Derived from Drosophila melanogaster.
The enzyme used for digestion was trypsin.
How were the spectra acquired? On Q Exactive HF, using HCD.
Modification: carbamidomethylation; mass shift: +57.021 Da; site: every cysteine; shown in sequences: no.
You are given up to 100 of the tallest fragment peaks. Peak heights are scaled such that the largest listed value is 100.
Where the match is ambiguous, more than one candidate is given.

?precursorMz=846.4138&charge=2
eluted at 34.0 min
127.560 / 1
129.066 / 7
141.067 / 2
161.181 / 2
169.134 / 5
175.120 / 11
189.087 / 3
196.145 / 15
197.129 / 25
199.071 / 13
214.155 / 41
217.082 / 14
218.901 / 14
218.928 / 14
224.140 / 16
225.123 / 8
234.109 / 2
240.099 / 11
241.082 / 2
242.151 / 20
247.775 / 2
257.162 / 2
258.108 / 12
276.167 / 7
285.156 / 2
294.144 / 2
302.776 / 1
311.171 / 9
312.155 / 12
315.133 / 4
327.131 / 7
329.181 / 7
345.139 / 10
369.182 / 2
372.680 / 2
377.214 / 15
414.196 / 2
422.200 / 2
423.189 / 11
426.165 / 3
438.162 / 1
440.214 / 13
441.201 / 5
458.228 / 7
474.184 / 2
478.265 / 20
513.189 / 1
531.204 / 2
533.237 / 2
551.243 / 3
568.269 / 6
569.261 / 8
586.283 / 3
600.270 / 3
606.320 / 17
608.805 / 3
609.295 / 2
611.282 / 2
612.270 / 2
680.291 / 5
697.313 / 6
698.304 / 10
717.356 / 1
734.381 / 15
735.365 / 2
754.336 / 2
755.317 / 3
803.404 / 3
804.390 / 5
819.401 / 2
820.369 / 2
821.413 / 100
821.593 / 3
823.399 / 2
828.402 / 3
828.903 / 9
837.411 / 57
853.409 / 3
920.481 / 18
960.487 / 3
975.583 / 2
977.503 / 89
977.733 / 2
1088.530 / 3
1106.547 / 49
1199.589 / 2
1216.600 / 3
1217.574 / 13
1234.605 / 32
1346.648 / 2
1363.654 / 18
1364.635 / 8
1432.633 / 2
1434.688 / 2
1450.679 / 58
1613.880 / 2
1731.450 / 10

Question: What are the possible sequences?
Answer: QLSEQEGVSQQTTTR (near certain, 99%)

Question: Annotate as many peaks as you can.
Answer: y7 821.41; y9 977.50; y13 1450.68; precursor-H2O^2 837.41; y10 1106.55; a2 214.16; y11 1234.61; y4 478.27; b2 242.15; y12 1363.65; y8 920.48; y5 606.32; b2-H2O 224.14; y6 734.38; y3 377.21; int. SE 217.08; y11-NH3 1217.57; int. SE-H2O 199.07; b4-H2O 440.21; b3-NH3 312.16; int. EQ 258.11; y1 175.12; int. EQ-H2O 240.10; int. SEQ 345.14; b6-NH3 698.30; b3-H2O 311.17; b5-NH3 569.26; b2-NH3 225.12; int. SEQ-H2O 327.13; b4 458.23; b3 329.18; y2 276.17; b6-H2O 697.31; b5-H2O 568.27; b4-NH3 441.20; y7-NH3 804.39; int. QEG 315.13; y11-H2O^2 608.81; b5 586.28; y10-H2O 1088.53; b7-NH3 755.32; int. SE-CO 189.09; y7-H2O 803.40; b8-H2O 853.41; y11-H2O 1216.60; int. SEQE 474.18; b7-H2O 754.34; y11-NH3^2 609.30; int. QEGV 414.20; y6-NH3 717.36

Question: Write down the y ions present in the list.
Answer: y1, y2, y3, y4, y5, y6, y7, y8, y9, y10, y11, y12 and y13.

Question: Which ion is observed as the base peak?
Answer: The identity of the m/z 821.413 peak is y7: the last 7 residues (SQQTTTR), charge 1+.

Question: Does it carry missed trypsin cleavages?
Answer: No missed cleavages.